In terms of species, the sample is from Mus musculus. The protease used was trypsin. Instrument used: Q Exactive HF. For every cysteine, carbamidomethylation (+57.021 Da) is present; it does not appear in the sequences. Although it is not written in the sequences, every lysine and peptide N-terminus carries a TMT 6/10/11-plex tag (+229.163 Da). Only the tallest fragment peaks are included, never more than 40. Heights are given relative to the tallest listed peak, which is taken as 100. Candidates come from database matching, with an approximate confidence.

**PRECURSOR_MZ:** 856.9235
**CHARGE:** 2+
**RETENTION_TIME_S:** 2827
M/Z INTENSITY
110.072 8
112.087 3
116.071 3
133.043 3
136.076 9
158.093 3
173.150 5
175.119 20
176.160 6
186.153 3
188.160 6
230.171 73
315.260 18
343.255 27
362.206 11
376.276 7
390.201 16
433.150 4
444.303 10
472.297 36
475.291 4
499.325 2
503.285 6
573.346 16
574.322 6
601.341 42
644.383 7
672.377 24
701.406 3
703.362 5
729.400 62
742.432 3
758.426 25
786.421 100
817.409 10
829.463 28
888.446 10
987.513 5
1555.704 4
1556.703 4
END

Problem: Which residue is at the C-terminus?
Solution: It is arginine (R).

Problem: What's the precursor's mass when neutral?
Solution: The value is 1711.832 Da, the product of (m/z − 1.00728) and 2.

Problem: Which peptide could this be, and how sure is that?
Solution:
- CLAENAVYLCDR [high]

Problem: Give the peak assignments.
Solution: 175.119 (y1); 390.201 (b1); 503.285 (b2); 574.322 (b3); 703.362 (b4); 817.409 (b5); 888.446 (b6); 987.513 (b7); 158.093 (y1-NH3); 433.150 (y3-NH3); 362.206 (a1); 475.291 (a2); 112.087 (Imm-R-NH3); 133.043 (Imm-C(cam)); 136.076 (Imm-Y); 230.171 (whole tag)

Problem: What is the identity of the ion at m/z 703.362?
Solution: m/z 703.362, ion b4, the first 4 residues (CLAE), charge 1+.